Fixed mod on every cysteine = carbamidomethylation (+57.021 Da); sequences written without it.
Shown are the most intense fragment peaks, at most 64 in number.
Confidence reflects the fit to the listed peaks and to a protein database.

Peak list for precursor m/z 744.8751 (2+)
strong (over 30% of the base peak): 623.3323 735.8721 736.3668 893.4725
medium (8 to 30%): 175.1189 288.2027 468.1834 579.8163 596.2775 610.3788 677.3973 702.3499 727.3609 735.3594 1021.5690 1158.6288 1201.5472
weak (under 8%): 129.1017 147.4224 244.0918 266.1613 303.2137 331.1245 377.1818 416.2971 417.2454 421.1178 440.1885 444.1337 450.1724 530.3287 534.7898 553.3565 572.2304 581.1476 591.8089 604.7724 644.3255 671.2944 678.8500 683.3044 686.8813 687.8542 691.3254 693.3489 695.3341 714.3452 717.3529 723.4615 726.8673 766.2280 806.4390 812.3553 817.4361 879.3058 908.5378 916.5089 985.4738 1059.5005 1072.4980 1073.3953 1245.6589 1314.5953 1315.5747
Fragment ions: 736.3668 p-NH3^2 | 623.3323 y10^2 | 893.4725 y7 | 735.8721 p-H2O^2 | 288.2027 y2 | 1021.5690 y8 | 579.8163 y9^2 | 596.2775 b5 | 175.1189 y1 | 1201.5472 b10 | 468.1834 b4 | 677.3973 y5 | 1158.6288 y9 | 806.4390 y6 | 687.8542 y11^2 | 417.2454 y3 | 1245.6589 y10 | 450.1724 b4-H2O | 812.3553 b7 | 678.8500 y11-H2O^2 | 266.1613 int. HK | 331.1245 b3 | 683.3044 b6 | 244.0918 b2 | 530.3287 y4 | 1072.4980 b9 | 440.1885 a4
Proposed sequence: NESHKSEFIELR [99%]
Modifications: none; Chemical formula: C64H101N19O22; Monoisotopic mass: 1487.7369 Da; Intensity explained: 71%; Cleavages seen: 11 of 11

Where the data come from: Conditions of this sample: run type: standard. The fragmentation method was HCD. Material: synthetic peptides.